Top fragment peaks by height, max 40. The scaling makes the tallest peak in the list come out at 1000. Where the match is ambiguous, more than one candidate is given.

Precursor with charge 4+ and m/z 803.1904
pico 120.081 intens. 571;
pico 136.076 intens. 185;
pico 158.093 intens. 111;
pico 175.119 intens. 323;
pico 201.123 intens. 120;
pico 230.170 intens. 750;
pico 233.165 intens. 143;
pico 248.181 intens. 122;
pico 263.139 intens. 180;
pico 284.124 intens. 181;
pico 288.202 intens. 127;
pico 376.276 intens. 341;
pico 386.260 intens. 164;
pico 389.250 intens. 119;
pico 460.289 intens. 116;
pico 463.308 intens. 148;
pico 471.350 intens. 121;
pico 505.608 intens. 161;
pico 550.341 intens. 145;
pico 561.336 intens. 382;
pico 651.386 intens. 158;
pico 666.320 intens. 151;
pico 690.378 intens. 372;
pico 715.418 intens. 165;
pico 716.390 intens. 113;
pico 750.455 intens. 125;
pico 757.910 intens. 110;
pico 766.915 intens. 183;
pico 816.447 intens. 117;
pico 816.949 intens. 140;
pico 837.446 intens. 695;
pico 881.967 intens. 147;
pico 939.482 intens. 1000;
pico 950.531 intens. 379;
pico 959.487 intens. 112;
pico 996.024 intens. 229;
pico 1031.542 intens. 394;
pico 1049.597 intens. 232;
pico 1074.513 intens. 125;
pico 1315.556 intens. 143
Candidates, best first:
#1 IK[TMT6plex]EDEDDK[TMT6plex]TVMDLAVVLFETATLR [99%]
Monoisotopic mass: 3208.7307 Da | Share of listed intensity explained: 76% | Bonds covered: 20 of 23 | Neutral mass: 3208.732 Da | Order not fixed by the main ion series: I1-K2, E3-D4, E5-D6
Identified fragments:
m/z 120.08: Imm-F
m/z 158.09: y1-NH3+
m/z 175.12: y1+
m/z 201.12: internal TV
m/z 230.17: whole tag
m/z 288.20: y2+
m/z 389.25: y3+
m/z 460.29: y4+
m/z 471.35: b2+
m/z 561.34: y5+
m/z 690.38: y6+
m/z 715.42: b4+
m/z 716.39: b8++
m/z 757.91: b9-H2O++
m/z 766.92: b9++
m/z 816.45: b10++
m/z 816.95: b10++ M+1
m/z 837.45: y7+
m/z 881.97: b11++
m/z 939.48: b12++
m/z 950.53: y8+
m/z 959.49: b6+
m/z 996.02: b13++
m/z 1031.54: b14++
m/z 1049.60: y9+
m/z 1074.51: b7+

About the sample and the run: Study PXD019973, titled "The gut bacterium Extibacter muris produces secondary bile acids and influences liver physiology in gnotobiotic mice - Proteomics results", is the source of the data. The biological source of the sample is Mus musculus. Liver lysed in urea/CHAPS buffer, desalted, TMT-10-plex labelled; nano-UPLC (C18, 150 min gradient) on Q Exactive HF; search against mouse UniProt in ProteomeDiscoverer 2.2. Conditions of this sample: material: liver. Digestion protease: trypsin. Instrument: Q Exactive HF.